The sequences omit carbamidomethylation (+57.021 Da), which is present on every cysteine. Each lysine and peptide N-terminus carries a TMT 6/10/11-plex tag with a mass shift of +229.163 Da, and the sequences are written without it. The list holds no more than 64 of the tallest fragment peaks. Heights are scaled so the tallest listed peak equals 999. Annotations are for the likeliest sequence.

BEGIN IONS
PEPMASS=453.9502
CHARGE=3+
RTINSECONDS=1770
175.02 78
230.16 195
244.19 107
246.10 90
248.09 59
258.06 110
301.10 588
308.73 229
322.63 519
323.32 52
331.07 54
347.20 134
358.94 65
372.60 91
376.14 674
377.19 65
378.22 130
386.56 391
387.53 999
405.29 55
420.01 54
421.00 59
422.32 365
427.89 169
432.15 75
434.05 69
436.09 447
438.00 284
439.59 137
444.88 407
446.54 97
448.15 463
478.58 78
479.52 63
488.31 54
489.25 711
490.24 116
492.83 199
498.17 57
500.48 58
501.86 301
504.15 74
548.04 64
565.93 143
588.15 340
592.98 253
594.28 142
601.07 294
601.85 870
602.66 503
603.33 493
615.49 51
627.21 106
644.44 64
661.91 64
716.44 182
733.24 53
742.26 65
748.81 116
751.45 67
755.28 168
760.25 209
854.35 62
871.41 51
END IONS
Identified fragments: 258.06 b2++, 322.63 b3++, 376.14 y1, 377.19 y1 13C, 386.56 b4++, 436.09 b5++, 448.15 precursor-H2O+++, 489.25 y2, 490.24 y2 13C, 492.83 b6++, 498.17 b2-NH3, 588.15 y3, 627.21 b3-NH3, 716.44 y4, 755.28 b4-NH3, 854.35 b5-NH3, 871.41 b5
Proposed peptide: REEQVIK
Probability: 99%
PTMs: only the fixed ones; Elemental formula: C54[13C]8H108N14[15N]2O17; Monoisotopic mass: 1358.8287 Da; Error: +0.0 ppm; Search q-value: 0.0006; Protein's organism: Mus musculus; Precursor neutral mass: 1358.829 Da; Order taken from the database: R1-E2

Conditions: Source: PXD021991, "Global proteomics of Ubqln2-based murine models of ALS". The study's record names Homo sapiens and Mus musculus. Recorded for this sample: material: hippocampus; tmt channels: Ubqln2 knockout and wild type littermates mixed; method: TMT10-plex SPS-MS3, Orbitrap Fusion; fraction: 11. Protein digestion was performed with trypsin. Precursor fragmentation: CID. Low-resolution MS/MS; allow 0.5 m/z on fragment masses.